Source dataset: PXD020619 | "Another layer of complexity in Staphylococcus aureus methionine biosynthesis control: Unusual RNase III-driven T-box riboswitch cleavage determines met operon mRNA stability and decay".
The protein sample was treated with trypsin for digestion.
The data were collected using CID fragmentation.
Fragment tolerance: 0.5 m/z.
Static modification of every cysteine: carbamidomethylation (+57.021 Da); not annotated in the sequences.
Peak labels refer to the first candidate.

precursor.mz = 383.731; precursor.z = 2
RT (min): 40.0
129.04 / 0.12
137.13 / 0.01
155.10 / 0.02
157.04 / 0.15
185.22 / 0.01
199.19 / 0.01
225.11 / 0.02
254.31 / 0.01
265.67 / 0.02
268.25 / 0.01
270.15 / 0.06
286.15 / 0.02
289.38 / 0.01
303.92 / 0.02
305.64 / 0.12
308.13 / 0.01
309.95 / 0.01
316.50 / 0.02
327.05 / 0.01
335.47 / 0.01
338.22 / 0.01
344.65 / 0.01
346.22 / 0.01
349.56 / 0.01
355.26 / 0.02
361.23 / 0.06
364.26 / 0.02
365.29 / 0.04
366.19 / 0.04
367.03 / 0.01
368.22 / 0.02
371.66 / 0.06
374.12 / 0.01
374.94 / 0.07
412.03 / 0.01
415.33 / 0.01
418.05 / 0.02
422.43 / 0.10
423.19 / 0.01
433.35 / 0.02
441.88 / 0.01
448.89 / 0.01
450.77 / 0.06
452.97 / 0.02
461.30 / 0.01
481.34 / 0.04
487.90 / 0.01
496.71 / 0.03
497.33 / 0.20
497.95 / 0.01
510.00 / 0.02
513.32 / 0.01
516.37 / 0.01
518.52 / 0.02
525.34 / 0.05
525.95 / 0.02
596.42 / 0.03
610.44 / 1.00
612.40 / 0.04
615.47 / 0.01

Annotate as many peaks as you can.
y4: 497.33
y5 +I: 610.44
y5²⁺: 305.64
b2 +GV: 157.04
b3 +I: 270.15
b6 +DQV: 612.40
y3-H2O: 364.26
y3-NH3: 365.29
a2: 129.04
precursor-H2O²⁺: 374.94

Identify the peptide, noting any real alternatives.
1) GVIDQVK[Label:13C(6)15N(2)] (confident)

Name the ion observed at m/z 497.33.
m/z 497.33 corresponds to y4, i.e. the last 4 residues (DQVK), charge 1+.

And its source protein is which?
Inosine-5'-monophosphate dehydrogenase (guaB, P65169), residues 258 to 264.